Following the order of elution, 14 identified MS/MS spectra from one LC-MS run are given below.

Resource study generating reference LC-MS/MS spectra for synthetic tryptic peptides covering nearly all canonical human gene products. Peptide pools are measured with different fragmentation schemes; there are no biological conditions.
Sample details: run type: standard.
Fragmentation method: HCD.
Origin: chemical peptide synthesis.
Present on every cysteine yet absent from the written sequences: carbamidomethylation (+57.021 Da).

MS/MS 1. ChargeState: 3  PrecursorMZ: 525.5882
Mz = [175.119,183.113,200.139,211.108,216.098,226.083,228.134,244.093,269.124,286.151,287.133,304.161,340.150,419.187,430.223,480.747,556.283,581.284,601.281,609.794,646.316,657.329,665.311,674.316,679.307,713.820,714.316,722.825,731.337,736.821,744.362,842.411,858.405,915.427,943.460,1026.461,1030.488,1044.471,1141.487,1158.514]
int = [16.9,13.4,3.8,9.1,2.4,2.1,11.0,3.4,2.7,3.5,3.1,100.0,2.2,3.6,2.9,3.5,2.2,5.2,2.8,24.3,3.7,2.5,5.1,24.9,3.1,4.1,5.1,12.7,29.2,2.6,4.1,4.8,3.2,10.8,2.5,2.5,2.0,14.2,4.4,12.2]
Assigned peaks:
ion	m/z
y1 +R	175.119
y2 +E	304.161
y3 +D	419.187
y5 +NI	646.316
y7++ +GR	430.223
y8++ +T	480.747
y10++ +NS	581.284
y11++ +G	609.794
y12++ +E	674.316
y13++ +N	731.337
b2 +LN	228.134
y2-H2O	286.151
y2-NH3	287.133
y7-NH3	842.411
y8-NH3	943.460
y9-NH3	1030.488
y11-NH3++	601.281
y12-H2O++	665.311
y13-NH3++	722.825
b2-NH3	211.108
b3-NH3	340.150
b10-NH3	1026.461
a2	200.139
internal-NE-CO	216.098
internal-NE-H2O	226.083
internal-NE	244.093
Candidate peptides:
  LNEGNSTGRNIDER 99%
Monoisotopic mass: 1573.7445 Da

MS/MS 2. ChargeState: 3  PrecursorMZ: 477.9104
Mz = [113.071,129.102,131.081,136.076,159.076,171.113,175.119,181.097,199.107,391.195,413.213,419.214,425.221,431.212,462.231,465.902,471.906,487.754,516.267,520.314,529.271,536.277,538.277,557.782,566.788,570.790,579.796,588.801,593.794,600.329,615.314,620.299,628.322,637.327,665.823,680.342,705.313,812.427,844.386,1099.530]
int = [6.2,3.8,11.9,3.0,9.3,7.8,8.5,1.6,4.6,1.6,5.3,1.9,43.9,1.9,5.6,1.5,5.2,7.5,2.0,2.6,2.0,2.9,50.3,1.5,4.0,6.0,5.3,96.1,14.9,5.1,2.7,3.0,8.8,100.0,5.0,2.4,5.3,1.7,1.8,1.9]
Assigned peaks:
ion	m/z
y1 +R	175.119
y3 +SE	391.195
y4 +A	462.231
y7 +GGE	705.313
y8++ +R	431.212
y9++ +L	487.754
y10++ +T	538.277
y11++ +T	588.801
y12++ +P	637.327
y12+++	425.221
b2 +GT	159.076
y8-NH3	844.386
y10-H2O++	529.271
y11-H2O++	579.796
y12-H2O++	628.322
b13-H2O++	620.299
a2	131.081
parent-H2O+++	471.906
internal-TP-CO	171.113
internal-TP-H2O	181.097
internal-TP	199.107
Candidate peptides:
  GTPTTLRGGEASER 99%
Monoisotopic mass: 1430.7114 Da

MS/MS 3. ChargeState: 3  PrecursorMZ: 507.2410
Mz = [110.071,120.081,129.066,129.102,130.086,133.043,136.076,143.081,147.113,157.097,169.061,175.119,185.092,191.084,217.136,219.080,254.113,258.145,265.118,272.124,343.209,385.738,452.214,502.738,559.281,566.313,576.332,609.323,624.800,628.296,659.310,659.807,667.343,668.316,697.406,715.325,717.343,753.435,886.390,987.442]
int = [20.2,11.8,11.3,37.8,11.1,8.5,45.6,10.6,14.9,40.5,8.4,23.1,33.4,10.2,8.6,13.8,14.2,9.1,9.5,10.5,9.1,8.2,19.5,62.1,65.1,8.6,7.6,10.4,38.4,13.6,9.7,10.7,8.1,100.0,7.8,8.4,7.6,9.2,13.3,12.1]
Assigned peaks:
ion	m/z
y1 +R	175.119
y8++	452.214
y9++ +T	502.738
y10++ +L	559.281
y11++ +M	624.800
y12++ +S	668.316
b2 +SP	185.092
b3 +S	272.124
y5-NH3	628.296
y6-NH3	715.325
y8-NH3	886.390
y9-NH3	987.442
y12-H2O++	659.310
y12-NH3++	659.807
b3-H2O	254.113
a2	157.097
internal-SM-CO	191.084
internal-SM	219.080
immonium C(cam)	133.043
Candidate peptides:
  SPSMLTGNSPRGCR 90%
Monoisotopic mass: 1518.7031 Da

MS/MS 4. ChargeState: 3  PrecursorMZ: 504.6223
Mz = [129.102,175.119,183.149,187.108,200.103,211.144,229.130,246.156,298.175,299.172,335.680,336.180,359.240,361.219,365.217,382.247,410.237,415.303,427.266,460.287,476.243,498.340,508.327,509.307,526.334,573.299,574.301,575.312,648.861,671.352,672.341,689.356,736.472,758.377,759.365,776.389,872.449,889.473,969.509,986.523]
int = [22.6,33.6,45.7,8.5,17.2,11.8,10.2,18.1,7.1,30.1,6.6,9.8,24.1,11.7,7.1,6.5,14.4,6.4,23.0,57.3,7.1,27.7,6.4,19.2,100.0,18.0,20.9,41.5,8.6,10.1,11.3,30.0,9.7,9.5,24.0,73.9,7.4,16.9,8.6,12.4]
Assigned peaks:
ion	m/z
y1 +R	175.119
y2 +A	246.156
y3 +I	359.240
y4 +T	460.287
y5 +D	575.312
y6 +N	689.356
y7 +S	776.389
y8 +L	889.473
y9 +P	986.523
b4	427.266
b5 +V	526.334
b7 +PL	736.472
y2-NH3	229.130
y6-H2O	671.352
y6-H2O++	336.180
y7-H2O	758.377
y7-NH3	759.365
y8-NH3	872.449
b2-NH3	211.144
b4-NH3	410.237
b5-H2O	508.327
b5-NH3	509.307
a5	498.340
internal-AQ	200.103
internal-PLS	298.175
internal-VAQ	299.172
Candidate peptides:
  KVAQVPLSNDTIAR 99%
Monoisotopic mass: 1510.8467 Da

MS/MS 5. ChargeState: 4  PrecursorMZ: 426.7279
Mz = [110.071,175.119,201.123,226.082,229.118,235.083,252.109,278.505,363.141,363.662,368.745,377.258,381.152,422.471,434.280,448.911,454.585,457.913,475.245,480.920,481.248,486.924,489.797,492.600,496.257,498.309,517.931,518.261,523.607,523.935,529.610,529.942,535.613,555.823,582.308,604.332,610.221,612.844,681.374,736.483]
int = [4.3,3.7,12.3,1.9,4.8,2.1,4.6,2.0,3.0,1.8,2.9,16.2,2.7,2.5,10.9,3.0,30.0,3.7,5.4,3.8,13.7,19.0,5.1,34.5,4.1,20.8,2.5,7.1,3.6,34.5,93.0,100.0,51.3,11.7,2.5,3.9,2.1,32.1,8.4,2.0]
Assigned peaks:
ion	m/z
y1 +R	175.119
y6++	377.258
y7++ +N	434.280
y8++ +Q	498.309
y9++ +D	555.823
y10++ +N	612.844
y11++ +H	681.374
y11+++	454.585
y12+++ +N	492.600
y13+++ +E	535.613
b2 +VE	229.118
y6-NH3	736.483
y6-NH3++	368.745
y8-NH3++	489.797
y10-NH3++	604.332
a2	201.123
parent-NH3++++	422.471
internal-NH	252.109
internal-ENH-H2O	363.141
internal-ENH	381.152
immonium H	110.071
Candidate peptides:
  VENHNDQNPLRVLR 99%
Monoisotopic mass: 1702.8863 Da

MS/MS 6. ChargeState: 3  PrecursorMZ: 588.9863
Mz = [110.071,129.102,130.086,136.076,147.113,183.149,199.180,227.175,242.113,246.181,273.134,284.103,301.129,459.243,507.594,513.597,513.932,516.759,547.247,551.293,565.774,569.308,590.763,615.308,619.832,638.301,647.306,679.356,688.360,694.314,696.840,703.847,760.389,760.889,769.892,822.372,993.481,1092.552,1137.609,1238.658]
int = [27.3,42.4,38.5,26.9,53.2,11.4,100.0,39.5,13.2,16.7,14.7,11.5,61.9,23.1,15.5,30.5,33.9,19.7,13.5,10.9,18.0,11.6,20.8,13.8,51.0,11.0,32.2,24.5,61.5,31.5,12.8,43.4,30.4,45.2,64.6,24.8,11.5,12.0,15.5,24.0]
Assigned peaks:
ion	m/z
y1 +K	147.113
y2 +V	246.181
y9	1137.609
y9++	569.308
y10 +T	1238.658
y10++	619.832
y11++ +H	688.360
y11+++	459.243
y12++ +Y	769.892
y12+++	513.597
y13+++ +I	551.293
b2 +LI	227.175
b11++	703.847
b12++ +L	760.389
y1-H2O	129.102
y1-NH3	130.086
y11-H2O++	679.356
y12-H2O++	760.889
a2	199.180
internal-YH-CO	273.134
internal-YH	301.129
immonium H	110.071
immonium Y	136.076
y12+++ iso1	513.932
Candidate peptides:
  LIYHTYCERVALVK 99%
Monoisotopic mass: 1763.9393 Da

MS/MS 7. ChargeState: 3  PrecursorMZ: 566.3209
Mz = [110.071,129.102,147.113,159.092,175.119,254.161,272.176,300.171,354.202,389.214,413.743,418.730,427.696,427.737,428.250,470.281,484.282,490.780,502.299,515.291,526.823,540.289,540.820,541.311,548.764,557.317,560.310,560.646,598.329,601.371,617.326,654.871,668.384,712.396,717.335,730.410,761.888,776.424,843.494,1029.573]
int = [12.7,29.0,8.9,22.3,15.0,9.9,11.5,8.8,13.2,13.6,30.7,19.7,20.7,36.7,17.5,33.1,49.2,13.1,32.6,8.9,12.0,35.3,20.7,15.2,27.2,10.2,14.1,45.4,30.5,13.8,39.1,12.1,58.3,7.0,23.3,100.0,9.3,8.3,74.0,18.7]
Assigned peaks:
ion	m/z
y1 +K	147.113
y3 +NQ	389.214
y4 +L	502.299
y5 +D	617.326
y6 +L	730.410
y7 +L	843.494
y8 +W	1029.573
y8++	515.291
b2 +RP	254.161
b5 +TGQ	540.289
b6 +K	668.384
b7++ +W	427.737
b8++ +L	484.282
b9++ +L	540.820
b10++ +D	598.329
b11++ +L	654.871
y1-H2O	129.102
y6-H2O	712.396
b7-H2O++	418.730
parent-NH3+++	560.646
internal-WL-CO	272.176
internal-WL	300.171
immonium W	159.092
Candidate peptides:
  RPTGQKWLLDLNQK 99%
Monoisotopic mass: 1695.9420 Da

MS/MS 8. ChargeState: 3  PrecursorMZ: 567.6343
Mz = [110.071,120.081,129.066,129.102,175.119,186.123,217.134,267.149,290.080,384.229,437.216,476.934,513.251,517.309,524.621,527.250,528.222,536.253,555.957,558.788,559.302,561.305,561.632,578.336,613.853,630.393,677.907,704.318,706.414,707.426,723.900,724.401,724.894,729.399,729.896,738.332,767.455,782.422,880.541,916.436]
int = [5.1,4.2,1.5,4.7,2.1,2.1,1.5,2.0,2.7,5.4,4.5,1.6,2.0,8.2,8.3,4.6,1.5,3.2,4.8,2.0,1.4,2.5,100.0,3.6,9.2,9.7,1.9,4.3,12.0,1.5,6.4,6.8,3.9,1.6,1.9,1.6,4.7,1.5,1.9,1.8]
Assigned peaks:
ion	m/z
y1 +R	175.119
y4 +QLT	517.309
y5 +I	630.393
y6 +H	767.455
y6++	384.229
y7 +L	880.541
y9++ +FQ	578.336
y10++ +A	613.853
y11++ +K	677.907
y12++ +G	706.414
y13+++ +C	524.621
b2 +EC	290.080
b9++	536.253
y3-H2O++	186.123
b5-H2O	528.222
b8-H2O	916.436
b9-H2O++	527.250
parent-H2O+++	561.632
immonium H	110.071
immonium F	120.081
Candidate peptides:
  ECGKAFQLHIQLTR 99%
Monoisotopic mass: 1699.8828 Da

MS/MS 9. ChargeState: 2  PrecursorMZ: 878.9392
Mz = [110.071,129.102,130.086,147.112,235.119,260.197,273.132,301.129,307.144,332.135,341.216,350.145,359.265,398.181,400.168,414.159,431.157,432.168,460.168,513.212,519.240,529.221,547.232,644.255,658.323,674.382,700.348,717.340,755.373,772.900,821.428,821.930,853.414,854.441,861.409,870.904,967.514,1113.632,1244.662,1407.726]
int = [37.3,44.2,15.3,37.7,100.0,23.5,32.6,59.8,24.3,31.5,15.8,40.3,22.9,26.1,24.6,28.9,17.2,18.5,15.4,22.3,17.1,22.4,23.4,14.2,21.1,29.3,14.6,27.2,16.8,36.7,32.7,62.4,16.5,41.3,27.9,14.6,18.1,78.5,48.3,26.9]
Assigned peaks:
ion	m/z
y1 +K	147.112
y2 +L	260.197
y3 +V	359.265
y5 +WE	674.382
y9	1113.632
y10 +M	1244.662
y11 +Y	1407.726
y12++ +H	772.900
y13++ +P	821.428
b3 +DPH	350.145
b4 +Y	513.212
b5 +M	644.255
y1-H2O	129.102
y1-NH3	130.086
b3-H2O	332.135
internal-PH	235.119
internal-HY-CO	273.132
internal-HY	301.129
internal-PHY	398.181
internal-DWE	431.157
internal-HYM	432.168
internal-PHYM	529.221
internal-PVKDWE	755.373
immonium H	110.071
y13++ iso1	821.930
Candidate peptides:
  DPHYMPVKDWEVLK 99%
Monoisotopic mass: 1755.8654 Da

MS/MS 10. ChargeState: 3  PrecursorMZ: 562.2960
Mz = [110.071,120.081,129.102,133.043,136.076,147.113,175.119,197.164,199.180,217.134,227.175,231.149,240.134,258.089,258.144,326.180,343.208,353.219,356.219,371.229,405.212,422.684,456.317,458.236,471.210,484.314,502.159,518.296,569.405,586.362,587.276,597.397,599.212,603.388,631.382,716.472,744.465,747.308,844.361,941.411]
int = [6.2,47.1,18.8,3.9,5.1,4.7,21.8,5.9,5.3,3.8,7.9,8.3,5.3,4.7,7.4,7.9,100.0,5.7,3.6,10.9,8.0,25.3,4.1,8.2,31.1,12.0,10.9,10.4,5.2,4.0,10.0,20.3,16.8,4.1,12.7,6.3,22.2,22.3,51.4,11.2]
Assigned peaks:
ion	m/z
y1 +R	175.119
y3 +PA	343.208
y4 +D	458.236
y5 +E	587.276
y6 +C	747.308
y7 +P	844.361
y7++	422.684
y8 +P	941.411
y8++	471.210
b2 +KE	258.144
b3 +I	371.229
b4 +I	484.314
b5 +L	597.397
b6 +F	744.465
y3-NH3	326.180
b2-H2O	240.134
b3-H2O	353.219
a4	456.317
a5	569.405
a6	716.472
internal-II-CO	199.180
internal-II	227.175
internal-PC	258.089
internal-EII	356.219
internal-PCED	502.159
internal-PPCED	599.212
immonium F	120.081
immonium C(cam)	133.043
Candidate peptides:
  KEIILFPPCEDPAR 99%
Monoisotopic mass: 1683.8654 Da

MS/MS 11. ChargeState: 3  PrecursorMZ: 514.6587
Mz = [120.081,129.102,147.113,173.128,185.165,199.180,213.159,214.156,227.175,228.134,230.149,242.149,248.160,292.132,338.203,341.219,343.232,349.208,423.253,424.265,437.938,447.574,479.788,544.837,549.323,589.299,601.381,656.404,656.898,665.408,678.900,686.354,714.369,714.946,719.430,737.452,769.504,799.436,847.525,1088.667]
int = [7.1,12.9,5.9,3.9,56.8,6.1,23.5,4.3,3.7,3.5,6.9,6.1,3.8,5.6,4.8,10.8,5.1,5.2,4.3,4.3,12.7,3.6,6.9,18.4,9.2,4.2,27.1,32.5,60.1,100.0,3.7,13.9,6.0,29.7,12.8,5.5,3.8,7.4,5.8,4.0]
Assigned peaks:
ion	m/z
y1 +K	147.113
y2 +T	248.160
y3 +T	349.208
y5 +SI	549.323
y7 +GL	719.430
y8 +K	847.525
y8++	424.265
y10 +LQ	1088.667
y10++	544.837
y11++ +I	601.381
y12++ +Q	665.408
y13++ +V	714.946
b2 +LV	213.159
b3 +Q	341.219
y1-H2O	129.102
y2-H2O	230.149
y12-H2O++	656.404
y12-NH3++	656.898
a2	185.165
internal-IL-CO	199.180
internal-QI-CO	214.156
internal-IL	227.175
internal-VQ	228.134
internal-QI	242.149
Candidate peptides:
  LVQILQKGLSITTK 99%
Monoisotopic mass: 1540.9552 Da

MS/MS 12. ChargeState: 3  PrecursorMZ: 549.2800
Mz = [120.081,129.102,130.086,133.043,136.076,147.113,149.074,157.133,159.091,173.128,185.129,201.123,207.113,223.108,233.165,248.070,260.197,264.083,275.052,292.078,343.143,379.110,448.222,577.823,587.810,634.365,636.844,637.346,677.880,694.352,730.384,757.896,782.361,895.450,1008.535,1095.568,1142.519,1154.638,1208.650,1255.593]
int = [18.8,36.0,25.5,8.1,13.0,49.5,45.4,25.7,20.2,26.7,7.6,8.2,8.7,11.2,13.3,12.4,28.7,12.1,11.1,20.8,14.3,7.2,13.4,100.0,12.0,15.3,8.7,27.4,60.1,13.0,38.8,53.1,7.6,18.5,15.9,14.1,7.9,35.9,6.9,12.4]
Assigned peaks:
ion	m/z
y1 +K	147.113
y2 +I	260.197
y9	1154.638
y9++	577.823
y10++ +L	634.365
y11++ +S	677.880
y12++ +C	757.896
b2 +MC	292.078
b3 +S	379.110
y1-H2O	129.102
y1-NH3	130.086
a2	264.083
internal-SL-CO	173.128
internal-SL	201.123
internal-CS	248.070
internal-PMARYY	782.361
immonium C(cam)	133.043
immonium Y	136.076
Candidate peptides:
  MCSLPMARYYIIK 99%
Monoisotopic mass: 1644.8190 Da

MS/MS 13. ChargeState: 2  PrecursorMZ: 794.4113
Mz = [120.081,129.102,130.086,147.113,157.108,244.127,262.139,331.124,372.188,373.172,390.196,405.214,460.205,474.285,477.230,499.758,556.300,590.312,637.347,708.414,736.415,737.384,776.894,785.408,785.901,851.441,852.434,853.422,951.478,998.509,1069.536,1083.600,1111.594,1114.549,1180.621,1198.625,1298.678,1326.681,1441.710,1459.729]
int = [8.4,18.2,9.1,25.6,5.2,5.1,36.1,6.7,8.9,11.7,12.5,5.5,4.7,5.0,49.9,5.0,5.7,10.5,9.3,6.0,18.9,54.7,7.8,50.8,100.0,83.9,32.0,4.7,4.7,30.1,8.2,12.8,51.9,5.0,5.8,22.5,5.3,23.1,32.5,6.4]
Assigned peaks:
ion	m/z
y1 +K	147.113
y2 +D	262.139
y3 +Q	390.196
y4 +S	477.230
y5 +L	590.312
y6 +F	737.384
y8 +VD	951.478
y9 +Y	1114.549
b4	474.285
b5 +Y	637.347
b6 +V	736.415
b7 +D	851.441
b8 +F	998.509
b8++	499.758
b9 +L	1111.594
b9++	556.300
b10 +S	1198.625
b11 +Q	1326.681
b12 +D	1441.710
y1-H2O	129.102
y1-NH3	130.086
y2-H2O	244.127
y3-H2O	372.188
y3-NH3	373.172
y4-NH3	460.205
b10-H2O	1180.621
a6	708.414
a9	1083.600
parent-H2O++	785.408
parent-NH3++	785.901
internal-SQD	331.124
immonium F	120.081
Candidate peptides:
  RGLFYVDFLSQDK 99%
Monoisotopic mass: 1586.8093 Da

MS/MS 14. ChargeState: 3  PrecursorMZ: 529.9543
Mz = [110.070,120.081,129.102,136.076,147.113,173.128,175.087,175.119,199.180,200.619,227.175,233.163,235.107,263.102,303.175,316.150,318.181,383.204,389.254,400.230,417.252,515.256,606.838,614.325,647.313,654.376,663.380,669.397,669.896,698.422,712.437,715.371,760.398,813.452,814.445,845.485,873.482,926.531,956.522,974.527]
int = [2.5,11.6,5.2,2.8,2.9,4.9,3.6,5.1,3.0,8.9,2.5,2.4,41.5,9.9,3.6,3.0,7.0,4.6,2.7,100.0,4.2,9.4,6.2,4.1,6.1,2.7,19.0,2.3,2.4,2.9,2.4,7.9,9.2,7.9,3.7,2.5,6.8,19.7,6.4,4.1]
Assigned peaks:
ion	m/z
y1 +R	175.119
y3 +GA	303.175
y4 +P	400.230
y4++	200.619
y5 +D	515.256
y6 +V	614.325
y7 +T	715.371
y11++	606.838
y12++ +I	663.380
b2 +DF	263.102
b5 +IDR	647.313
b6 +L	760.398
b7 +L	873.482
b8 +T	974.527
y4-NH3	383.204
y12-H2O++	654.376
b8-H2O	956.522
a2	235.107
a7	845.485
internal-LL-CO	199.180
internal-LL	227.175
internal-TVD	316.150
immonium F	120.081
Candidate peptides:
  DFIDRLLTVDPGAR 99%
Monoisotopic mass: 1586.8417 Da